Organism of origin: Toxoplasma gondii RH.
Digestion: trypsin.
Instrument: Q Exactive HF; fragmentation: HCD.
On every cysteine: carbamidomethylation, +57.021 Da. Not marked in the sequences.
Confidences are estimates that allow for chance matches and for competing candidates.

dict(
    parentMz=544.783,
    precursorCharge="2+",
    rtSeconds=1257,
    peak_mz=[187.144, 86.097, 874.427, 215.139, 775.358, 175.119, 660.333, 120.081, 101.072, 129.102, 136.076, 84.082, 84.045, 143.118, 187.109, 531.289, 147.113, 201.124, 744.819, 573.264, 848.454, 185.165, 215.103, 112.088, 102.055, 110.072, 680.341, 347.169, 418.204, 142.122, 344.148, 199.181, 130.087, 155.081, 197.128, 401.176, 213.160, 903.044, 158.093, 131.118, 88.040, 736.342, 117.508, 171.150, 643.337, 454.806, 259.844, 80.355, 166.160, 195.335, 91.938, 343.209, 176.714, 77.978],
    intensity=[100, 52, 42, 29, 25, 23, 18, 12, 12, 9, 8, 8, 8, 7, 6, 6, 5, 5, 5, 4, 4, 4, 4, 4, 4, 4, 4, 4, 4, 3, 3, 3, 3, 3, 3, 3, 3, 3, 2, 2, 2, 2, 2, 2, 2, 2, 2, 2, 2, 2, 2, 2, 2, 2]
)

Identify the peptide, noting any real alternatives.
TIVDEIQDR - very strong

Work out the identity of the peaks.
Imm-E-H2O	84.05
Imm-L/I	86.10
Imm-D	88.04
Imm-Q	101.07
Imm-E	102.06
Imm-R-NH3	112.09
y1-NH3	158.09
y1	175.12
internal-IV-CO	185.17
internal-VD-CO	187.11
a2	187.14
b2-H2O	197.13
internal-IV	213.16
internal-VD	215.10
b2	215.14
internal-VDE	344.15
y3-NH3	401.18
y3	418.20
y4	531.29
y5	660.33
y6	775.36
y7	874.43

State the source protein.
Inner membrane complex protein 18 (BN1205_050520, A0A0F7UNW4), residues 194 to 202.